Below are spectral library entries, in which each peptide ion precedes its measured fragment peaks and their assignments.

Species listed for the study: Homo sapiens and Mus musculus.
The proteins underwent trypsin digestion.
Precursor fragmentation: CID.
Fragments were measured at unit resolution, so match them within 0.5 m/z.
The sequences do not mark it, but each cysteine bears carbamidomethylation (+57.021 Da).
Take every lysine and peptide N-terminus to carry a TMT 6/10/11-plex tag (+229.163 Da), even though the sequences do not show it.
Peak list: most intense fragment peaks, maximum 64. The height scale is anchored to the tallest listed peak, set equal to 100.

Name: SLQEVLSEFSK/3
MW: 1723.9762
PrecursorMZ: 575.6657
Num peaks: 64
199.18 6
264.91 6
308.47 8
317.21 6 b1
352.76 9
374.19 5
376.27 98 y1
384.29 6
393.09 5
394.12 21 b5^2
404.70 9
410.15 5
413.79 12 y5^2
427.20 9
429.99 6
450.40 48 b6^2
451.38 7
461.98 6
463.21 52 y2
464.39 12 y2 M+1
474.99 6
476.72 5
484.86 19 b7-H2O^2
493.65 37 b7^2
509.17 16
509.85 53
510.65 16
514.61 6
515.94 13
518.43 15
519.43 9
533.88 6
538.29 8
549.29 92 b8-H2O^2
550.25 5
557.30 11
558.24 24 b3 or b8^2
560.73 10
563.80 57
564.79 14
567.04 8
569.16 10
592.12 18
605.39 11
610.36 72 y3
623.27 9
631.68 77 b9^2
632.44 18
648.87 12
658.96 5
666.49 23 b10-H2O^2
675.20 100 b10^2
675.98 57
687.27 10 b4
689.13 6
690.47 5
704.73 5 y10^2
739.28 10 y4
785.06 11
786.50 21 b5
826.59 15 y5
899.50 15 b6
968.53 6 b7-H2O
1035.03 5
Certainty: 99%

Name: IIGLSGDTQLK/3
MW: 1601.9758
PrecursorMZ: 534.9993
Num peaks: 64
230.12 6
261.01 3
300.35 5
309.24 4
343.18 8 b1
359.56 5
361.10 3
363.18 5
376.35 83 y1
377.38 11 y1 M+1
384.50 3
408.44 4
434.23 3
437.30 5
456.36 5 b2
457.42 3
467.03 3
473.38 3
480.25 9 y7-H2O^2
485.35 8 a3
489.38 49 y2 or y7^2
490.32 10
491.18 14
493.88 29 b8^2
494.56 9
497.03 19
497.92 3
499.65 3
502.45 5
509.03 2
513.47 4
514.82 13
517.44 12
523.25 93
525.18 3
526.43 5
529.18 80 parent-H2O^3
548.94 30 b9-H2O^2
549.62 9
558.13 20 b9^2
605.19 5
605.80 13
613.72 5
614.59 100 b10^2
617.29 14 y3
618.12 3 y3 M+1
620.60 3
621.37 14
622.35 2
626.30 15 b4
627.36 5 b4 M+1
662.35 3
671.71 17
672.39 14
680.48 8
694.97 3
713.48 6 b5
724.06 6
735.32 3
744.63 13
745.75 11
770.88 3
772.44 3
885.47 4 b7
Certainty: 99%